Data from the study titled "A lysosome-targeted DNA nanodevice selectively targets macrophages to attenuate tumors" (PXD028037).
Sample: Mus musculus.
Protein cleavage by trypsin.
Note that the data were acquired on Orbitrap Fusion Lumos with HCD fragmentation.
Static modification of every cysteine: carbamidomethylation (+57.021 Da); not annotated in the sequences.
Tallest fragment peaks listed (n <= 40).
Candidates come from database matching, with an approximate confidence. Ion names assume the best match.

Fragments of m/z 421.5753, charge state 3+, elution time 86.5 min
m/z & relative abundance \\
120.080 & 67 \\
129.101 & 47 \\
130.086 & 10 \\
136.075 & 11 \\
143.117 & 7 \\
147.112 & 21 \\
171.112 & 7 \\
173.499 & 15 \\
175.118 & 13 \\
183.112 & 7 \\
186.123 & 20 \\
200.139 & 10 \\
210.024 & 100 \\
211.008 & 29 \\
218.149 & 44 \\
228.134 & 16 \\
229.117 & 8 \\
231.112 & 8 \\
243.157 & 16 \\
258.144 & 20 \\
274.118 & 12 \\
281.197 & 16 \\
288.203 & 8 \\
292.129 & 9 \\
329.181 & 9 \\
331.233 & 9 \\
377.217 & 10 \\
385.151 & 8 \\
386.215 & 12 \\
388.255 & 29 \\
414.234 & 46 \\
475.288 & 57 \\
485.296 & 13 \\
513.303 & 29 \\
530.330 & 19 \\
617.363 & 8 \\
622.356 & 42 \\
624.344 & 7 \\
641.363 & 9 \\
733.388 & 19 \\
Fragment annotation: 120.080 -> F immonium, 129.101 -> y1-18, 130.086 -> y1-17, 143.117 -> internal-GL-28, 147.112 -> y1, 171.112 -> internal-GL, 186.123 -> b2, 200.139 -> y2-18, 218.149 -> y2, 228.134 -> internal-VQ, 229.117 -> internal-LD, 258.144 -> internal-SGL, 274.118 -> internal-FSG-18, 281.197 -> b3-18, 292.129 -> internal-FSG, 329.181 -> internal-SGLA, 331.233 -> y3, 388.255 -> y4, 414.234 -> b4, 475.288 -> y5, 513.303 -> b5, 622.356 -> y6, 641.363 -> b6, 733.388 -> y7-17
Matches:
- GKLDVQFSGLAK: high
Modified residues: none
Chemical formula: C57H95N15O17
Mass error: +0.8 ppm
Share of listed intensity explained: 67%
Backbone bonds with an ion: 9 of 11
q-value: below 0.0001
Source protein: Filamin-A (Flna, Q8BTM8)
Order not fixed by the main ion series: G1-K2, L3-D4